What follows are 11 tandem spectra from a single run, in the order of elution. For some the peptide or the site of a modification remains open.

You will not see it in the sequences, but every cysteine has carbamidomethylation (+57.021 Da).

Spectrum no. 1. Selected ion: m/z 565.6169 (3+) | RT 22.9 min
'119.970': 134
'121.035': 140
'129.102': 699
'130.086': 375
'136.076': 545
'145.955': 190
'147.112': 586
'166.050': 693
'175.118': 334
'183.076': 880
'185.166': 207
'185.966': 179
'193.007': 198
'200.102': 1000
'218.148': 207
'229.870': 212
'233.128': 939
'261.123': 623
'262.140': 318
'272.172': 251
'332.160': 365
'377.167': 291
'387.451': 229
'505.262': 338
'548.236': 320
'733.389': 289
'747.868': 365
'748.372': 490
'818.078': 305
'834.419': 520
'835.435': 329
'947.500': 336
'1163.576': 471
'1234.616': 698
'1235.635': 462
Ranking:
1) AQPYASEITIDKDDK at M+1 [99%]
Calculated monoisotopic mass: 1692.8206 Da
Protein match: Phosphocarrier, HPr family (HMP0721_0030, E6MDE8)
Protein's organism: Pseudoramibacter alactolyticus
Residues the ladder does not order: A1-Q2, P3-Y4, S6-E7, T9-D11
Assigned peaks: 129.102 y1-H2O, 130.086 y1-NH3, 136.076 Imm-Y, 147.112 y1, 183.076 b2-NH3, 200.102 b2, 233.128 PY-CO internal, 261.123 PY internal, 262.140 y2, 332.160 PYA internal, 377.167 y3, 505.262 y4, 548.236 PYASE internal, 747.868 y13++, 748.372 y13++ isotope, 834.419 y7, 947.500 y8, 1163.576 y10, 1234.616 y11

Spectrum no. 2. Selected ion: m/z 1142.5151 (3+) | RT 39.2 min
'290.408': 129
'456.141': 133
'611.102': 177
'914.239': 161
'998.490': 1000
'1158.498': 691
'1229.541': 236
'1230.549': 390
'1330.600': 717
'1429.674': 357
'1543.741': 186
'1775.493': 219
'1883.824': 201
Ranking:
1) TAELNIEAM[Oxidation]HAEDYDYIVTACPSCTHQLR at M+1 [50%]
2) TAELNIEAMH[Oxidation]AEDYDYIVTACPSCTHQLR at M+1 [10%]
Localization is not certain.
Assigned peaks, taking the likeliest candidate: 998.490 y8, 1158.498 y9, 1229.541 y10, 1230.549 y10 isotope, 1330.600 y11, 1429.674 y12

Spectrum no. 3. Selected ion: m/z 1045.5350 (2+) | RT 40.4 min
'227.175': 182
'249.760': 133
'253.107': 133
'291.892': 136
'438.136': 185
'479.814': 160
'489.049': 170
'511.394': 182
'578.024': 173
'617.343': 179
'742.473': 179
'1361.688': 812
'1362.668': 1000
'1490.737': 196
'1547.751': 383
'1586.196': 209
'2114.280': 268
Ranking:
1) LLESVGEPQDAGASAAATFVR at M+1 [60%]
Assigned peaks: 227.175 b2, 1361.688 y14, 1490.737 y15, 1547.751 y16

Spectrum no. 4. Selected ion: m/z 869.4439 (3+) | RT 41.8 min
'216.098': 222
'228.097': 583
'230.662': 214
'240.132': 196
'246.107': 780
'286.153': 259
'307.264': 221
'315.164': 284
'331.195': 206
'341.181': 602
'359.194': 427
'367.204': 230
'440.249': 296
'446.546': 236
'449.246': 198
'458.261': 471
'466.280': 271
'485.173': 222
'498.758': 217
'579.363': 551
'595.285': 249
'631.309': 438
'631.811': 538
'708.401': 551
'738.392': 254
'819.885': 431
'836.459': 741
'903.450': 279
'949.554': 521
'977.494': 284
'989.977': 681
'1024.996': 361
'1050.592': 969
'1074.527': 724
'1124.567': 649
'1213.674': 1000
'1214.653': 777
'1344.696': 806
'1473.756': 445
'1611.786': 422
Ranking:
1) TGSLVVAHTEHEMYTLQELYKR at M+1 [99%]
Calculated monoisotopic mass: 2604.3006 Da
Protein match: FAD dependent oxidoreductase (HMP0721_2298, E6MJW3)
Protein's organism: Pseudoramibacter alactolyticus
Residues the ladder does not order: T1-S3, A7-H11, Y20-R22
Assigned peaks: 228.097 b3-H2O, 246.107 b3, 331.195 a4, 341.181 b4-H2O, 359.194 b4, 440.249 b5-H2O, 449.246 y3-NH3, 458.261 b5, 466.280 y3, 579.363 y4, 631.309 b12++, 631.811 b12++ isotope, 708.401 y5, 819.885 b15-H2O++, 836.459 y6, 949.554 y7, 977.494 b10-H2O, 1024.996 y16++, 1050.592 y8, 1074.527 y17++, 1213.674 y9, 1344.696 y10, 1473.756 y11

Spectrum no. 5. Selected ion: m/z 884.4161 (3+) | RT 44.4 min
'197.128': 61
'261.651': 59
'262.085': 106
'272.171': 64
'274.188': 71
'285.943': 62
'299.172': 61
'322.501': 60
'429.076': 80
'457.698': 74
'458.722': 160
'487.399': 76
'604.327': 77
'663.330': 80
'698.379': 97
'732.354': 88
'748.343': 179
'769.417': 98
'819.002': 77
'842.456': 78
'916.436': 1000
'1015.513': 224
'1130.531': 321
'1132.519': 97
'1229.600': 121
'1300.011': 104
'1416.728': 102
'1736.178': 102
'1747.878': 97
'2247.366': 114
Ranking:
1) M[Oxidation]NSIGIEQTTGSWVDVPAETDEVR at M+1 [85%]
Calculated monoisotopic mass: 2649.2228 Da
Residues the ladder does not order: M1-N2, S3-W13, P17-A18, E19-E22, V23-R24
Assigned peaks: 197.128 VP internal, 262.085 b2, 274.188 y2, 458.722 y8++, 748.343 y6, 916.436 y8, 1015.513 y9, 1130.531 y10, 1229.600 y11

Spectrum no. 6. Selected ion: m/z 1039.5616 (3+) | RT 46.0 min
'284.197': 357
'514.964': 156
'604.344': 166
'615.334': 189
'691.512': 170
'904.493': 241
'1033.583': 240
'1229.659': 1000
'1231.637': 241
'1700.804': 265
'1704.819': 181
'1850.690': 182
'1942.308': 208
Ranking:
1) GILVSPTVHGNLLIGPDAMPVEKGDINTTR at M+2 [60%]
Assigned peaks: 284.197 b3, 604.344 y5, 615.334 y11++, 904.493 y8, 1229.659 y11

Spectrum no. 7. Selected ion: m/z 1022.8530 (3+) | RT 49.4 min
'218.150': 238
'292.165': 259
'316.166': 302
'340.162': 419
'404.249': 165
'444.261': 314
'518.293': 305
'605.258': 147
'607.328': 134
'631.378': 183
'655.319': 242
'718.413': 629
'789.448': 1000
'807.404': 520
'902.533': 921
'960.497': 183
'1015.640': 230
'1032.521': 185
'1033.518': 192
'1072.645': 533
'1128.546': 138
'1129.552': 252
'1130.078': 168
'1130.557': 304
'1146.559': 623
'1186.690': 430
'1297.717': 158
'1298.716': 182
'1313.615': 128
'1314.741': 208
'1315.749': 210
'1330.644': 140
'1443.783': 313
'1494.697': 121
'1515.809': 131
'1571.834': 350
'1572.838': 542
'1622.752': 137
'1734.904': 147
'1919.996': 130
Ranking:
1) EAYKPFAPGANPSYGAEQNGLLASLNSVAK at M+2 [99%]
Calculated monoisotopic mass: 3063.5302 Da
Protein match: Formate acetyltransferase (pflB, E6MHQ6)
Protein's organism: Pseudoramibacter alactolyticus
Residues the ladder does not order: E1-A7, P8-A10, P12-S13, G15-A16, G20-L21, S27-V28, A29-K30
Assigned peaks: 218.150 y2, 292.165 YK internal, 316.166 PFA internal, 340.162 PGAN internal, 404.249 y4, 444.261 KPFA internal, 518.293 y5, 605.258 PSYGAE internal, 631.378 y6, 718.413 y7, 789.448 y8, 807.404 b7, 902.533 y9, 1032.521 b10, 1033.518 b10 isotope, 1072.645 y11, 1128.546 b11-H2O, 1129.552 b11-H2O isotope, 1130.557 b11-H2O 2nd isotope, 1146.559 b11, 1186.690 y12, 1297.717 y13-NH3, 1298.716 y13-NH3 isotope, 1313.615 b13-NH3, 1314.741 y13, 1315.749 y13 isotope, 1330.644 b13, 1443.783 y14, 1571.834 y16, 1572.838 y16 isotope, 1734.904 y17

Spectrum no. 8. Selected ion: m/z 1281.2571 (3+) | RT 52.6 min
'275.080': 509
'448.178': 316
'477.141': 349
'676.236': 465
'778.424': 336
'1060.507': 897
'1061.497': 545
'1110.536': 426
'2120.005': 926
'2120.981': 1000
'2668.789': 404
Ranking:
1) NCDSAQSLM[Oxidation]DEILQVPQEETKADQWEYQIQAR at M+2 [60%]
Assigned peaks: 275.080 b2, 477.141 b4, 676.236 b6, 778.424 y6, 1060.507 y17++, 2120.005 y17

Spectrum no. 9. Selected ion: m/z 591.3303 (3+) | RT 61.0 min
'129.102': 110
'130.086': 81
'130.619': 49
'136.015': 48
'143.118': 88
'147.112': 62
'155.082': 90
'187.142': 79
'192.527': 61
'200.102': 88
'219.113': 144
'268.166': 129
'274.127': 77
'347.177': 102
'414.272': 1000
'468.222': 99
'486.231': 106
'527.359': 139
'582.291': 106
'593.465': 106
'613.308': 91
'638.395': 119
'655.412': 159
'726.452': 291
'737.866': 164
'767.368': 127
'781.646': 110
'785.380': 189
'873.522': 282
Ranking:
1) QAGQTLEGLFAQIPGLK at M+1 [99%]
Calculated monoisotopic mass: 1769.9676 Da
Protein match: Transketolase, C-terminal domain protein (HMP0721_0061, E6MDH9)
Protein's organism: Pseudoramibacter alactolyticus
Residues the ladder does not order: Q1-A2, G3-T5, L6-G8, P14-L16
Assigned peaks: 129.102 y1-H2O, 130.086 y1-NH3, 147.112 y1, 155.082 PG internal, 200.102 b2, 219.113 FA internal, 268.166 IPG internal, 414.272 y4, 468.222 b5-H2O, 486.231 b5, 527.359 y5, 582.291 b6-NH3, 638.395 y6-NH3, 655.412 y6, 726.452 y7, 767.368 b8-H2O, 785.380 b8, 873.522 y8

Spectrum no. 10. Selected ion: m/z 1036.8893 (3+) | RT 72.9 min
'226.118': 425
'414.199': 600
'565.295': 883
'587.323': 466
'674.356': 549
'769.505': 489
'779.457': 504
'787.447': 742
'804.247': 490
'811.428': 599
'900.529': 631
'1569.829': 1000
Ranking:
1) EERPVAFLVQM[Oxidation]ASQFESKILIEAGNKR at M+2 [55%]
Assigned peaks: 674.356 y6, 787.447 y7, 900.529 y8

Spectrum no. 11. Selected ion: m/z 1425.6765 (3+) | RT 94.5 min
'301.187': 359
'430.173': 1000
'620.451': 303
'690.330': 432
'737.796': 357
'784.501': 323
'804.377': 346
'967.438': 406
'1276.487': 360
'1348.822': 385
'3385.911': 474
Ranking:
1) EYHLFNYYGSPDADRITIAMGSITDTIEETIDYLM[Oxidation]AK at M+2 [30%]
2) EYHLFNYYGSPDADRITIAM[Oxidation]GSITDTIEETIDYLMAK at M+2 [25%]
Localization is not certain.
Assigned peaks, taking the likeliest candidate: 301.187 y3-CH4SO, 430.173 b3, 690.330 b5, 804.377 b6, 967.438 b7

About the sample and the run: Organisms in this study: Anaerostipes caccae and Pseudoramibacter alactolyticus. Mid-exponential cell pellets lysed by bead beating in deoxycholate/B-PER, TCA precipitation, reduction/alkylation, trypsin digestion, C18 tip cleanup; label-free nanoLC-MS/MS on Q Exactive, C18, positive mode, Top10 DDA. Sample conditions: material: cells; time: mid-exponential phase. Proteins were subjected to digestion with trypsin. Instrument and fragmentation method: Q Exactive, HCD.